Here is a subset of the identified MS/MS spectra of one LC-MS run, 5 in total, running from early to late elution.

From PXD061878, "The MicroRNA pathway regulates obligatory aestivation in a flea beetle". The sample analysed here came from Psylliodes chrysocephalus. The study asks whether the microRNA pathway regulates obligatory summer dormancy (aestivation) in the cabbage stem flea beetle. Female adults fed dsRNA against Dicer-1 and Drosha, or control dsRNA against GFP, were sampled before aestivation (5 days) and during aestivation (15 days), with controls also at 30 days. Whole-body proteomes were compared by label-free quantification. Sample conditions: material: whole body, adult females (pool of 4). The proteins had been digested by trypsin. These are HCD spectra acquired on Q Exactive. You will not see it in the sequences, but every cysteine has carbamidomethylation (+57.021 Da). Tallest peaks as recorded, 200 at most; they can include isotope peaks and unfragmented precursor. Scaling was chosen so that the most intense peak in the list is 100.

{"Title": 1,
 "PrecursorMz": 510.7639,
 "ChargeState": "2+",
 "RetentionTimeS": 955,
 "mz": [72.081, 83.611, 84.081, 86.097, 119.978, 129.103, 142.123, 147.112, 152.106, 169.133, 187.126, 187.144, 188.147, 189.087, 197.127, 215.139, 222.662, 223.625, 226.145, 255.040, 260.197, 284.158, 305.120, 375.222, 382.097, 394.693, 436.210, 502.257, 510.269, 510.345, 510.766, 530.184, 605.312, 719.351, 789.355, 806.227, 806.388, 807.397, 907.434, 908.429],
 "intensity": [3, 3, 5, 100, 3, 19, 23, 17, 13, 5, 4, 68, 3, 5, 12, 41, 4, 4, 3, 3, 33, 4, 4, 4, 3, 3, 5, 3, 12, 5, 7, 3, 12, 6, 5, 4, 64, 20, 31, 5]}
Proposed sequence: LTSNTEDLK
Estimated confidence: near certain, 99%
Modified residues: none | Chemical formula: C42H73N11O18 | Mass error: -0.3 ppm | Intensity explained: 80% | Bonds covered: 7 of 8 | Taxon: Psylliodes chrysocephalus
Peak assignments: imm(K-NH3) at 84.081; imm(L/I) at 86.097; y1-H2O at 129.103; y1 at 147.112; a2 at 187.144; a2 iso1 at 188.147; int(TS) at 189.087; b2-H2O at 197.127; b2 at 215.139; y2 at 260.197; b3-H2O at 284.158; y3 at 375.222; y7-H2O++ at 394.693; p++ at 510.766; y5 at 605.312; y6 at 719.351; y7-NH3 at 789.355; y7 at 806.388; y7 iso1 at 807.397; y8 at 907.434

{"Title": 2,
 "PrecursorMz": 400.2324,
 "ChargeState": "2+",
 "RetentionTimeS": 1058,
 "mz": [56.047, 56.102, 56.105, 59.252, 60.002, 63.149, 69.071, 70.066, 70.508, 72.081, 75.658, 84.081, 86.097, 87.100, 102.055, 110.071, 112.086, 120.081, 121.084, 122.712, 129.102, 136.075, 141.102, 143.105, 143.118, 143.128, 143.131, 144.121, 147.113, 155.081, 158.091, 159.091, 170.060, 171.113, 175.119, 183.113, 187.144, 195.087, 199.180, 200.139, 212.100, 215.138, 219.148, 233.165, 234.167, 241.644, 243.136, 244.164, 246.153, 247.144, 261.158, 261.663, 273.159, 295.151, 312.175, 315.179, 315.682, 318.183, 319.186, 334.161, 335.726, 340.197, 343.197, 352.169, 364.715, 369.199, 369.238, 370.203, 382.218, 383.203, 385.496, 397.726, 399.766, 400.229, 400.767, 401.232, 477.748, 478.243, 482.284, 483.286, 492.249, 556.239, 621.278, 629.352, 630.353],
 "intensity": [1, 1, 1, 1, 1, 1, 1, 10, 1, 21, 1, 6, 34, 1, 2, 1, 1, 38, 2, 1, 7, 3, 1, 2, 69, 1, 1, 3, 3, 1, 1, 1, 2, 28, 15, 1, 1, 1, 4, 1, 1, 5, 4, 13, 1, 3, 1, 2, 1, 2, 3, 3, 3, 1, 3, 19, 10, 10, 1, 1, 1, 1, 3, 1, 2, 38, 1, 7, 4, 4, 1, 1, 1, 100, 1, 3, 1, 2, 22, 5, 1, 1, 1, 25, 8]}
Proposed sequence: AVFLGHR
Estimated confidence: near certain, 99%
Modified residues: none | Chemical formula: C37H58N12O8 | Mass error: +0.2 ppm | Intensity explained: 84% | Bonds covered: 6 of 6 | Taxon: Psylliodes chrysocephalus
Peak assignments: imm(V) at 72.081; imm(L/I) at 86.097; imm(L/I) iso1 at 87.100; imm(H) at 110.071; imm(R-NH3) at 112.086; imm(F) at 120.081; imm(F) iso1 at 121.084; a2 at 143.118; a2 iso1 at 144.121; y1-NH3 at 158.091; b2 at 171.113; y1 at 175.119; int(GH) at 195.087; int(VF-CO) at 219.148; int(FL-CO) at 233.165; int(FL-CO) iso1 at 234.167; y4++ at 241.644; int(VF) at 247.144; int(FL) at 261.158; y2-NH3 at 295.151; y2 at 312.175; y5++ at 315.179; y5++ iso1 at 315.682; b3 at 318.183; b3 iso1 at 319.186; y3-NH3 at 352.169; y6++ at 364.715; y3 at 369.199; y3 iso1 at 370.203; p++ at 400.229; y4 at 482.284; y4 iso1 at 483.286; y5 at 629.352; y5 iso1 at 630.353

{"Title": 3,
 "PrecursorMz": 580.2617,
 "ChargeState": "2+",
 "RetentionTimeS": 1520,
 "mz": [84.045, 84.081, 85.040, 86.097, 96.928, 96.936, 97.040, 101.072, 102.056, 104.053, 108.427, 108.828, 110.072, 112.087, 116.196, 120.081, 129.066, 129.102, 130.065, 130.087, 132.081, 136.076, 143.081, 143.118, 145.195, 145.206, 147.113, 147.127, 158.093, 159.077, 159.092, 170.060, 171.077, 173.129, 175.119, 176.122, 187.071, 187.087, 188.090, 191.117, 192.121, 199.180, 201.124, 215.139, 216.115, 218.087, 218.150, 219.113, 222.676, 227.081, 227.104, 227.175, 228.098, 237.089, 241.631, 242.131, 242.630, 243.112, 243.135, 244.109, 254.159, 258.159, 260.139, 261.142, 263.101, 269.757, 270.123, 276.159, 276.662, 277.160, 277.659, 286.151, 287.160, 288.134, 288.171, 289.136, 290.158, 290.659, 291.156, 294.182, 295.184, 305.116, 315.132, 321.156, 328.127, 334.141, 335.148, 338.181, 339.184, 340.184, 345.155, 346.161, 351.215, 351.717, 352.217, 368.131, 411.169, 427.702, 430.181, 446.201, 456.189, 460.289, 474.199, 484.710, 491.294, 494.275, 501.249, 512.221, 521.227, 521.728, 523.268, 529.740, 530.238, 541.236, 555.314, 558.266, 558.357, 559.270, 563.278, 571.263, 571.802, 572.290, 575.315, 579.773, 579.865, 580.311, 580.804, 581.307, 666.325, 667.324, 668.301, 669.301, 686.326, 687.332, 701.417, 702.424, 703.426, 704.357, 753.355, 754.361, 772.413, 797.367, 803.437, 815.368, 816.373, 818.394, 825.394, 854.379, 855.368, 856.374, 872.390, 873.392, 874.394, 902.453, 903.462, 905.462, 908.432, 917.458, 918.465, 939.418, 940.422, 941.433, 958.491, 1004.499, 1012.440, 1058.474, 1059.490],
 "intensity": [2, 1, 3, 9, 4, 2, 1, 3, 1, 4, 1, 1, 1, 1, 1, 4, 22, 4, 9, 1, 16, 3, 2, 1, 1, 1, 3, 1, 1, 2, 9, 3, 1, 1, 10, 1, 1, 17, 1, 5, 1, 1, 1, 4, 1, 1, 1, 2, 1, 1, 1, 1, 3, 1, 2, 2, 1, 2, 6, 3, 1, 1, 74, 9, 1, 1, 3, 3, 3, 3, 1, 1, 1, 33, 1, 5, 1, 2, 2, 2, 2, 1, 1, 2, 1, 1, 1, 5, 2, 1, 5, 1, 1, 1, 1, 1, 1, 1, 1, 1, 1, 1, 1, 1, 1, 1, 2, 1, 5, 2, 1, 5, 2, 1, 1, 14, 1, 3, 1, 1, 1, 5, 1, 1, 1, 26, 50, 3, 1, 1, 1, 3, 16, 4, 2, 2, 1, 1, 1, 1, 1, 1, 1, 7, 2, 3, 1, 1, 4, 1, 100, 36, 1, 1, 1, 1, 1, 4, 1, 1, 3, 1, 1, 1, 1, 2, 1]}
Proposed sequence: TWGEQGYYR
Estimated confidence: near certain, 99%
Modified residues: none | Chemical formula: C53H70N14O16 | Mass error: -0.5 ppm | Intensity explained: 56% | Bonds covered: 8 of 8 | Taxon: Psylliodes chrysocephalus
Peak assignments: imm(E-H2O) at 84.045; imm(Q) at 101.072; imm(E) at 102.056; imm(R-NH3) at 112.087; imm(Y) at 136.076; y1-NH3 at 158.093; int(GE-CO) at 159.077; imm(W) at 159.092; y1 at 175.119; y1 iso1 at 176.122; int(GE) at 187.071; int(WG-CO) at 216.115; int(WG) at 244.109; a2 at 260.139; a2 iso1 at 261.142; b2-H2O at 270.123; b2 at 288.134; b2 iso1 at 289.136; int(GEQ) at 315.132; y2-NH3 at 321.156; y2 at 338.181; y2 iso1 at 339.184; y2 iso2 at 340.184; b3 at 345.155; b3 iso1 at 346.161; a4 at 446.201; b4-H2O at 456.189; b4 at 474.199; y3 at 501.249; y8-NH3++ at 521.227; y8-NH3++ iso1 at 521.728; y8++ at 529.740; y8++ iso1 at 530.238; y4-NH3 at 541.236; y4 at 558.266; y4 iso1 at 559.270; y5-NH3 at 669.301; y5 at 686.326; y5 iso1 at 687.332; y6 at 815.368; y6 iso1 at 816.373; y7-H2O at 854.379; y7-NH3 at 855.368; y7-NH3 iso1 at 856.374; y7 at 872.390; y7 iso1 at 873.392; y7 iso2 at 874.394; y8 at 1058.474

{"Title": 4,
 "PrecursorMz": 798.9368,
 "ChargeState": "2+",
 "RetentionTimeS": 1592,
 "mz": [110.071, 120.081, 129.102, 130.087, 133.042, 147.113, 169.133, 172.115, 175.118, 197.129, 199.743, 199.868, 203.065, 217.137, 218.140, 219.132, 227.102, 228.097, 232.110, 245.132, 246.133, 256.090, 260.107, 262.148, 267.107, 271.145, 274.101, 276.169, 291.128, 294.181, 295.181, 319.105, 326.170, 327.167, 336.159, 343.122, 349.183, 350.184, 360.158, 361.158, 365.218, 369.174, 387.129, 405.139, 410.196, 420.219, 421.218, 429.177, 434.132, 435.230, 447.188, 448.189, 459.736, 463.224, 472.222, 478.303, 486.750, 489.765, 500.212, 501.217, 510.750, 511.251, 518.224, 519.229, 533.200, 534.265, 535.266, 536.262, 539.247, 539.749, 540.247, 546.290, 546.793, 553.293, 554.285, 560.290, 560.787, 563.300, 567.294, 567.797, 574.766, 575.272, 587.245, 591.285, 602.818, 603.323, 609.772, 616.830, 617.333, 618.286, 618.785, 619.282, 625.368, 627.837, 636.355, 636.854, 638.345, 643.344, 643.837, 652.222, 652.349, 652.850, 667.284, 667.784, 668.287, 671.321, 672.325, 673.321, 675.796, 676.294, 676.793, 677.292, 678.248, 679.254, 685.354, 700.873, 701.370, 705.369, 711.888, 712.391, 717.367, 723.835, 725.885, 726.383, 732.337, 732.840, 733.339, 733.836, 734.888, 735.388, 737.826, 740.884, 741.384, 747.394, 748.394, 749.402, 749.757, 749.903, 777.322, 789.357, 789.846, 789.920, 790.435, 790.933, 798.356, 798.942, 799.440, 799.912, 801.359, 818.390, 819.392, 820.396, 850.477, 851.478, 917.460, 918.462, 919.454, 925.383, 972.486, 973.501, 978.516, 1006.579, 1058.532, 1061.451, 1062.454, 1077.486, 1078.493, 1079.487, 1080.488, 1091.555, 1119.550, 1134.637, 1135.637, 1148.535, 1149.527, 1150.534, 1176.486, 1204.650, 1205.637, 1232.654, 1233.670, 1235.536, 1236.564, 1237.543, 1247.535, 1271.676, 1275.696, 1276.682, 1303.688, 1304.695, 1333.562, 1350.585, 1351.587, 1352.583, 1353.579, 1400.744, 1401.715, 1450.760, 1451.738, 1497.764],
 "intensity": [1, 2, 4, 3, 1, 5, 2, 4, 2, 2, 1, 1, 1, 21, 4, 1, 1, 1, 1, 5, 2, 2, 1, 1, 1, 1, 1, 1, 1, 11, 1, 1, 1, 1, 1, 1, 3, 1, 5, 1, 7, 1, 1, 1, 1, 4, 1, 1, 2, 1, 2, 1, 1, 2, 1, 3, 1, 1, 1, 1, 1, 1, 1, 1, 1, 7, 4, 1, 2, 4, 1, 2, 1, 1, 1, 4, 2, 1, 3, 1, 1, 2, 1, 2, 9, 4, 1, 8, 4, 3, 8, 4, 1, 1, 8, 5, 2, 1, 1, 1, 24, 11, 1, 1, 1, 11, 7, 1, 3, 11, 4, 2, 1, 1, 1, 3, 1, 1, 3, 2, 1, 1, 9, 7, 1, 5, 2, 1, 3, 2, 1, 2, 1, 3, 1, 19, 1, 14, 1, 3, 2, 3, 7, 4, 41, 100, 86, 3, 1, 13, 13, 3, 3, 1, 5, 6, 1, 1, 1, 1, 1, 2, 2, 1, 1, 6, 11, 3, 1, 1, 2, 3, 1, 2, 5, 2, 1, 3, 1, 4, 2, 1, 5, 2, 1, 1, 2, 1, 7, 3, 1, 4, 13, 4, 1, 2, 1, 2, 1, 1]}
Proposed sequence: VPEHQRPQFLAFK
Estimated confidence: near certain, 99%
Modified residues: none | Chemical formula: C75H113N21O18 | Mass error: +1.1 ppm | Intensity explained: 28% | Bonds covered: 11 of 12 | Taxon: Psylliodes chrysocephalus
Peak assignments: imm(H) at 110.071; imm(F) at 120.081; y1-H2O at 129.102; y1-NH3 at 130.087; y1 at 147.113; a2 at 169.133; b2 at 197.129; y2-H2O at 276.169; y2 at 294.181; b3 at 326.170; y3 at 365.218; b4 at 463.224; y4 at 478.303; b8++ at 486.750; b9++ at 560.290; b9++ iso1 at 560.787; b5 at 591.285; b10++ at 616.830; b10++ iso1 at 617.333; y5 at 625.368; y10-NH3++ at 627.837; y10++ at 636.355; y10++ iso1 at 636.854; b11-H2O++ at 643.344; b11-NH3++ at 643.837; b11++ at 652.349; b11++ iso1 at 652.850; y11++ at 700.873; y11++ iso1 at 701.370; b12-NH3++ at 717.367; b12++ at 725.885; b12++ iso1 at 726.383; y12-NH3++ at 740.884; y12-NH3++ iso1 at 741.384; b6 at 747.394; b6 iso1 at 748.394; y12++ at 749.402; y12++ iso1 at 749.903; p-H2O++ at 789.920; p-NH3++ at 790.435; p-NH3++ iso1 at 790.933; y7 at 850.477; y7 iso1 at 851.478; b8 at 972.486; y8 at 1006.579; b9 at 1119.550; y9 at 1134.637; y9 iso1 at 1135.637; a10 at 1204.650; b10 at 1232.654; y10 at 1271.676; a11 at 1275.696; b11 at 1303.688; b11 iso1 at 1304.695; y11 at 1400.744; b12 at 1450.760
Probably mixed in: MIDSACVFHNASSR (2+), giving y1 at 175.118; b2 at 245.132; y2 at 262.148; y3 at 349.183; b3 at 360.158; y4 at 420.219; b4 at 447.188; b5 at 518.224; y5 at 534.265; y6 at 671.321; b7 at 777.322; y7 at 818.390; y8 at 917.460; b9 at 1061.451; y9 at 1077.486; b12 at 1333.562; y12 at 1350.585

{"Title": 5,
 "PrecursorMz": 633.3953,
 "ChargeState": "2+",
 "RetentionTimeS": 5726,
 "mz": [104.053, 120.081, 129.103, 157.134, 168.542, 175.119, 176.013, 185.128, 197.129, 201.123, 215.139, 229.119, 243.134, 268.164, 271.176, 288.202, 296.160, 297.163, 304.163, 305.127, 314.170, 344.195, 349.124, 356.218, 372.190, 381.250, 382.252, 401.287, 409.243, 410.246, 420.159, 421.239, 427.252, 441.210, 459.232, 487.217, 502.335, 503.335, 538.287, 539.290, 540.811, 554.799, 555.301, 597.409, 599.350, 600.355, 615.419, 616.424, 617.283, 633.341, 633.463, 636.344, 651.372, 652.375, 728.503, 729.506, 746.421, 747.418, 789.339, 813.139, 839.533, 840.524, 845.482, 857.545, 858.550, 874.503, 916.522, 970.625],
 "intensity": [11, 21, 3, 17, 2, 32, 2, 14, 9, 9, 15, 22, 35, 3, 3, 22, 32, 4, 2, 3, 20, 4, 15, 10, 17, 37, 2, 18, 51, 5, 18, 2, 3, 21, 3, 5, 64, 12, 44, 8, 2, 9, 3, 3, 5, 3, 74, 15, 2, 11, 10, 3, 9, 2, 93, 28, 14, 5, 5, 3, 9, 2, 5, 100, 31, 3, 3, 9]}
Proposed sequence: [-17.0265]-QIALELLTIIR
Estimated confidence: near certain, 99%
Modified residues: cyclisation to pyroglutamate on the N-terminus | Chemical formula: C59H104N14O16 | Mass error: +0.5 ppm | Intensity explained: 77% | Bonds covered: 8 of 10 | Taxon: Psylliodes chrysocephalus
Peak assignments: int(IA-CO) at 157.134; y1 at 175.119; int(IA) at 185.128; a2 at 197.129; int(LT) at 215.139; int(LE) at 243.134; a3 at 268.164; y2-NH3 at 271.176; y2 at 288.202; b3 at 296.160; b3 iso1 at 297.163; int(ALE) at 314.170; int(LEL) at 356.218; a4 at 381.250; a4 iso1 at 382.252; y3 at 401.287; b4 at 409.243; b4 iso1 at 410.246; int(IALE) at 427.252; y4 at 502.335; y4 iso1 at 503.335; b5 at 538.287; b5 iso1 at 539.290; y5-H2O at 597.409; y5 at 615.419; y5 iso1 at 616.424; b6 at 651.372; b6 iso1 at 652.375; y6 at 728.503; y6 iso1 at 729.506; y7-H2O at 839.533; y7-NH3 at 840.524; y7 at 857.545; y7 iso1 at 858.550; y8 at 970.625